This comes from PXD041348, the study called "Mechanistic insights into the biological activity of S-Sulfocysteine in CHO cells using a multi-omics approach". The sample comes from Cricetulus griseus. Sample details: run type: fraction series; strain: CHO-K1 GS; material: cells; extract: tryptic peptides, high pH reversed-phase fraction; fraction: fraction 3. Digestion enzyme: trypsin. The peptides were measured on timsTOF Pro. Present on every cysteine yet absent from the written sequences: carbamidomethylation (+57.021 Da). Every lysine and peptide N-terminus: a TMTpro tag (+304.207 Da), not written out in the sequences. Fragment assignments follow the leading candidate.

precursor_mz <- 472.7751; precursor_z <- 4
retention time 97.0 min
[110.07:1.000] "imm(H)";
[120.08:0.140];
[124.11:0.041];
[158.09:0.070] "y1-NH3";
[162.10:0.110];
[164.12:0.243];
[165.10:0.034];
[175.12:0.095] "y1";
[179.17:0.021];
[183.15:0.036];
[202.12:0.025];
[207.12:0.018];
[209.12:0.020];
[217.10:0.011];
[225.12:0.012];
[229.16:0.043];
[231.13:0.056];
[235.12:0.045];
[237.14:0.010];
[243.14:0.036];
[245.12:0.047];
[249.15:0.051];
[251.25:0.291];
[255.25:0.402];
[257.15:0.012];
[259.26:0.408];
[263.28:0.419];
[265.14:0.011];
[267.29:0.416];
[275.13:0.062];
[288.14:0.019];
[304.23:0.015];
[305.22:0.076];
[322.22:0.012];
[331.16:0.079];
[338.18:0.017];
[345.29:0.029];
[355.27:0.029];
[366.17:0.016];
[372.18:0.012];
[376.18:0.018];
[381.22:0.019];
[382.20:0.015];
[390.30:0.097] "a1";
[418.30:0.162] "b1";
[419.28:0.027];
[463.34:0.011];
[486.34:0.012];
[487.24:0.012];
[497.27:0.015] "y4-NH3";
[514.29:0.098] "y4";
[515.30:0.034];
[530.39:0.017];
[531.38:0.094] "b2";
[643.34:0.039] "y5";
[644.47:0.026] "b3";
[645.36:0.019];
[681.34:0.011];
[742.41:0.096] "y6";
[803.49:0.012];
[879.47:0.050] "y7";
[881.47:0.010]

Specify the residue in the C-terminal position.
Arginine (R)

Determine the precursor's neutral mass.
M = (m/z − 1.00728) × 4 = 1887.071 Da.

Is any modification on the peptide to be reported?
The answer is no.

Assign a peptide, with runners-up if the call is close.
IILMPHHVEPLER
P(correct): 99%

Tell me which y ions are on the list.
y1, y4, y5, y6 and y7.

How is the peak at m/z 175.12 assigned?
m/z 175.12 represents y1, namely the last residue (R), charge 1+.

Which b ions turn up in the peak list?
b1, b2 and b3.

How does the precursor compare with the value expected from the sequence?
The calculated m/z comes out at 472.7754, for an error of -0.6 ppm.